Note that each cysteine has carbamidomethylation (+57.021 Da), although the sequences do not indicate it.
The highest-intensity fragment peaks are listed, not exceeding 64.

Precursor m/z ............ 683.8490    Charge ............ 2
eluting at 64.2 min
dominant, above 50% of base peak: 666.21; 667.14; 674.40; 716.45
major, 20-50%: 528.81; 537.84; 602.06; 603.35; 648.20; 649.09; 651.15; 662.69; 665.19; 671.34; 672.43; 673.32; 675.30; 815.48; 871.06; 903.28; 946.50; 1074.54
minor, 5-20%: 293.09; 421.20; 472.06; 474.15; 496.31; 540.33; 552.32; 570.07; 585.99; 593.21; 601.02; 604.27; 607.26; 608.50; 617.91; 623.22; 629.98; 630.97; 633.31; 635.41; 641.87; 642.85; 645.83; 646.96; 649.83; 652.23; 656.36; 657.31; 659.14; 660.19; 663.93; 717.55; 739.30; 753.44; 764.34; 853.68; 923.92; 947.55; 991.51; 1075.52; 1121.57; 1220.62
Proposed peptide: YEQMVLEDLVK, very high
Formula: C61H99N13O20S | Precursor error: -1.1 ppm | Observed mass: 1365.683 Da
Fragment ions: y5 = 603.35, y6 = 716.45, y7 = 815.48, y8 = 946.50, y9 = 1074.54, y9(2+) = 537.84, b2 = 293.09, b3 = 421.20, b4 = 552.32, b5 = 651.15, b6 = 764.34, b9 = 1121.57, b10 = 1220.62, b5-H2O = 633.31, a5 = 623.22, y4 or y8(2+) = 474.15, precursor-H2O(2+) = 674.40, y5 M+1 = 604.27, b5 M+1 = 652.23, y6 M+1 = 717.55, y8 M+1 = 947.55, y9 M+1 = 1075.52

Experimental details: Proteins were subjected to digestion with trypsin. Peptide fragmentation: CID. The fragment scans are low resolution (about ±0.5 m/z).